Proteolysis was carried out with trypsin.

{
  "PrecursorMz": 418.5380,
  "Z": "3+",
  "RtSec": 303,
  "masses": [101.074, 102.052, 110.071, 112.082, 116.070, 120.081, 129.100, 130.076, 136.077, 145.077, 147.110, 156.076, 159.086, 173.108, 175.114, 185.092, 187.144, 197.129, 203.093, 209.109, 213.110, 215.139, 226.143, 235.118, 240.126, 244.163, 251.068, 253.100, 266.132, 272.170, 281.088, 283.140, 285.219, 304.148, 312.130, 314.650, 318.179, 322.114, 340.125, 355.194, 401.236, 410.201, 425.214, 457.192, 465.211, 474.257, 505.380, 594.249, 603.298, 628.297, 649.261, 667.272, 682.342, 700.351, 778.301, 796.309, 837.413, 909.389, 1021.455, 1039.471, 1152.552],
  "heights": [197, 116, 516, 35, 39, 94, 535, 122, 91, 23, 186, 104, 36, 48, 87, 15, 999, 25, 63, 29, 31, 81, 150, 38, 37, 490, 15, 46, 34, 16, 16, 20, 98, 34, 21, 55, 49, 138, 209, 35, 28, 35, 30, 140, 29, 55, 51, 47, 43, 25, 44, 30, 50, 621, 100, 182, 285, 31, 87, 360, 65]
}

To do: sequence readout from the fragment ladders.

Taking the precursor at m/z 418.5380 with its charge of 3+, we get a neutral mass of 1252.592 Da.

Beginning at water plus a proton (19.018), read the y ions from the C-terminus:
y1 147.110: +128.092 = K
y2 244.163: +97.053 = P
y4 474.257: +230.094 = a gap (could be E + T, or M + V, in either order)
y5 603.298: +129.041 = E
y6 700.351: +97.053 = P
y7 837.413: +137.062 = H
y9 1039.471: +202.058 = a gap (could be A + M, or C + V, or D + S, in either order)
y10 1152.552: +113.081 = L/I
Last y ion to whole peptide (MH+): 101.05 = T

Putting the steps together: TL<gap 202.058>HPE<gap 230.094>PK. This is not a full sequence. L = Leu or Ile.

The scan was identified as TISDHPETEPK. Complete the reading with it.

202.058: SD, 202.059 by calculation
230.094: TE, 230.090 by calculation
Calculated mass 1252.594 Da; observed 1252.592 Da.

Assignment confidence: 99%
Peaks accounted for: a2 (187.144) | y6 (700.351) | immonium H (110.071) | y2 (244.163) | y9 (1039.471) | y7 (837.413) | internal SDH (340.125) | y1 (147.110) | internal PETE (457.192) | internal SDH-H2O (322.114) | y9-H2O (1021.455) | b2 (215.139) | y10 (1152.552) | y4 (474.257) | y6-H2O (682.342) | y5 (603.298) | internal HP (235.118) | y7-H2O++ (410.201) | y3-H2O (355.194) | internal HPET (465.211) | b2-H2O (197.129)